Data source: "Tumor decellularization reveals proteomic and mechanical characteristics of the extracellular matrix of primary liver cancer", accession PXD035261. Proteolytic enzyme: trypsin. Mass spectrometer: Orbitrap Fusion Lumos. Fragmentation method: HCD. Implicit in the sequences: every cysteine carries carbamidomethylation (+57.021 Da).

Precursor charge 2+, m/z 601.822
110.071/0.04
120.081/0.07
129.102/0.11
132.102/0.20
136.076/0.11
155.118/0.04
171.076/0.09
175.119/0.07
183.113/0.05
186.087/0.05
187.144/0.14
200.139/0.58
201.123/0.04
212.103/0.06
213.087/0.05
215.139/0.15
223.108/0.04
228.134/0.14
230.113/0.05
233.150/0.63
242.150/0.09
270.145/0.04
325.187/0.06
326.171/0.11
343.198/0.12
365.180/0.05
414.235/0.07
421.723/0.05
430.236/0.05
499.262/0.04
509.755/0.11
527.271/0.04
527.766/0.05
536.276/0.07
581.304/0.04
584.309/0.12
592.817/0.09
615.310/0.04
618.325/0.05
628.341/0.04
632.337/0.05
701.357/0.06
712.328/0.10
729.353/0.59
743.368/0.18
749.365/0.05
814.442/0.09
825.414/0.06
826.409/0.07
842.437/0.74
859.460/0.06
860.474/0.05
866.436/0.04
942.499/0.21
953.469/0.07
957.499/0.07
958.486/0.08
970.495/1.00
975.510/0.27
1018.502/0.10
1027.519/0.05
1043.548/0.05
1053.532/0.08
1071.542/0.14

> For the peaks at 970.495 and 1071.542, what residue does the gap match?
The two peaks differ by 101.047; this matches threonine (T), residue mass 101.048.

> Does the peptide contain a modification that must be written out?
Nope.

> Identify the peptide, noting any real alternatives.
NIDRTELQTI
Probability: 0.99

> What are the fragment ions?
132.102 (y1), 233.150 (y2), 975.510 (y8), 228.134 (b2), 499.262 (b4), 729.353 (b6), 365.180 (b6++), 842.437 (b7), 421.723 (b7++), 970.495 (b8), 1071.542 (b9), 536.276 (b9++), 215.139 (y2-H2O), 343.198 (y3-H2O), 957.499 (y8-H2O), 958.486 (y8-NH3), 712.328 (b6-NH3), 825.414 (b7-NH3), 953.469 (b8-NH3), 1053.532 (b9-H2O), 527.271 (b9-H2O++), 527.766 (b9-NH3++), 200.139 (a2), 701.357 (a6), 814.442 (a7), 942.499 (a8), 1043.548 (a9), 592.817 (parent-H2O++), 212.103 (QT-H2O internal), 230.113 (QT internal), 242.150 (LQ internal)

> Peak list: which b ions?
b2, b4, b6, b7, b8 and b9.

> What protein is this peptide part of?
Collagen alpha-3(VI) chain (COL6A3, P12111), residues 1577 to 1586.

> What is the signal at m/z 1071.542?
That peak, m/z 1071.542, is b9: the first 9 residues (NIDRTELQT), charge 1+.

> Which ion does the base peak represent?
It is b8 at m/z 970.495: the first 8 residues (NIDRTELQ), charge 1+.